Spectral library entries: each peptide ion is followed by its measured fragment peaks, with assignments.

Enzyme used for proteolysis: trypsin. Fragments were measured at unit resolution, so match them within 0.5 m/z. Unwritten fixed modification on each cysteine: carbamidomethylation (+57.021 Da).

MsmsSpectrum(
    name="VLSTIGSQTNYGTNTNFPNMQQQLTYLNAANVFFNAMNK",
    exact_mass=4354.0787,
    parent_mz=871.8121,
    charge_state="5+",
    data=[(724.31, 999, "y6+"), (1084.52, 892, "y9+"), (787.42, 785), (185.15, 785, "a2+"), (213.15, 785, "b2+"), (577.26, 690, "y5+"), (471.18, 678), (212.09, 633), (724.35, 571), (284.15, 530), (463.22, 523, "y4+"), (724.33, 500), (261.14, 473, "y2+"), (136.07, 428, "imm. Y"), (120.07, 419, "imm. F"), (599.25, 416), (1155.55, 416, "y10+"), (186.07, 396), (392.19, 392, "y3+"), (86.09, 369, "imm. L/I"), (257.11, 357), (970.47, 357, "y8+"), (1084.49, 357), (333.14, 355), (478.29, 348), (365.21, 333), (1340.61, 333, "y12+"), (987.54, 325), (360.17, 321), (409.18, 309), (563.27, 304), (383.22, 297, "b4-H2O+"), (216.08, 297), (787.38, 289), (1226.61, 285, "y11+"), (240.08, 274), (383.21, 274), (228.12, 274), (1340.67, 274), (823.37, 265), (1402.65, 263), (401.22, 262, "b4+"), (262.10, 253), (907.41, 248), (514.31, 238, "b5+"), (237.11, 238), (244.12, 226, "y2-NH3+"), (727.32, 226, "y13++"), (768.38, 226, "b8-H2O+"), (923.44, 226), (971.48, 223), (1067.48, 214, "y9-NH3+"), (267.14, 214), (635.28, 214), (970.50, 214), (1185.68, 212), (486.31, 209), (578.25, 209, "y5+ isotope"), (693.33, 209), (480.20, 206), (1088.48, 206), (368.14, 206), (300.17, 205, "b3+"), (464.23, 205, "y4+ isotope"), (282.17, 202, "b3-H2O+"), (594.23, 202), (888.45, 200), (454.15, 197), (443.19, 197), (611.23, 194), (295.13, 193), (521.22, 191), (249.15, 191), (273.10, 191), (916.43, 191), (226.11, 190), (265.10, 190), (325.18, 190), (343.13, 190), (436.20, 190, "y7++"), (472.20, 190), (561.23, 190), (561.32, 190), (708.28, 190), (840.40, 190), (1285.52, 188), (702.32, 185), (353.17, 185), (1164.57, 182, "b11+"), (277.14, 182), (764.36, 182), (874.39, 180), (2215.05, 179, "y19+"), (84.04, 178), (560.23, 178, "y5-NH3+"), (582.23, 178), (639.30, 178), (763.29, 178), (781.31, 173), (1070.45, 173)]
)
Confidence in the match: 0.99

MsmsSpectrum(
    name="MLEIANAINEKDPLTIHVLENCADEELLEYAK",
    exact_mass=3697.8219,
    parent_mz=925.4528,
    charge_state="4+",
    data=[(217.13, 999, "a2+"), (245.12, 331, "b2+"), (172.10, 233), (381.20, 192, "y3+"), (243.12, 187), (623.33, 186, "y5+"), (374.17, 177, "b3+"), (1109.56, 161, "y9+"), (510.24, 159, "y4+"), (215.13, 151), (374.15, 118), (1109.51, 114), (86.09, 113, "imm. L/I"), (104.05, 106, "imm. M"), (487.20, 101, "b4+"), (1179.60, 96), (2359.23, 91, "b21+"), (299.16, 90), (865.45, 88, "y7+"), (785.38, 87), (1454.66, 87, "y12+"), (110.07, 82, "imm. H"), (257.12, 78), (856.42, 76, "b8+"), (1872.99, 75), (186.07, 74), (499.24, 70), (356.21, 70, "b3-H2O+"), (1363.68, 68), (737.42, 67), (936.52, 67), (1152.25, 64), (736.43, 62, "y6+"), (743.36, 61, "b7+"), (370.20, 61), (600.27, 61), (1099.54, 61, "b10+"), (147.10, 59, "y1+"), (481.22, 59), (1629.88, 58), (1071.86, 56), (911.49, 56), (1152.91, 56), (1758.91, 55), (350.20, 55), (1080.53, 53), (375.16, 53, "b3+ isotope"), (1180.57, 53), (218.12, 52), (481.23, 52), (1231.62, 50), (1152.57, 50), (479.25, 49), (1098.56, 49), (1340.61, 49, "y11+"), (1454.70, 49), (257.10, 48), (2590.29, 47, "b23+"), (482.21, 47), (244.13, 47), (736.40, 47), (197.12, 46), (219.13, 46), (671.31, 46), (1072.19, 46), (365.17, 45), (1209.62, 45, "b11-H2O+"), (612.33, 44), (102.05, 44), (84.08, 44), (555.29, 44, "y9++"), (661.38, 44), (1280.71, 44), (1342.69, 44, "b12+"), (1454.62, 44), (1146.56, 42), (677.35, 42), (1197.46, 42), (299.15, 42), (1417.75, 41, "b25++"), (347.09, 41), (944.33, 41), (1147.62, 41), (445.20, 41), (668.39, 41), (904.52, 41), (1018.58, 41), (209.13, 41), (774.49, 41), (709.37, 40), (1190.64, 39), (1212.60, 39), (1346.68, 39), (865.47, 38), (994.51, 38, "y8+"), (2202.06, 38), (275.07, 38), (355.15, 38), (492.23, 38, "y4-H2O+"), (1077.57, 36)]
)
Confidence in the match: 0.99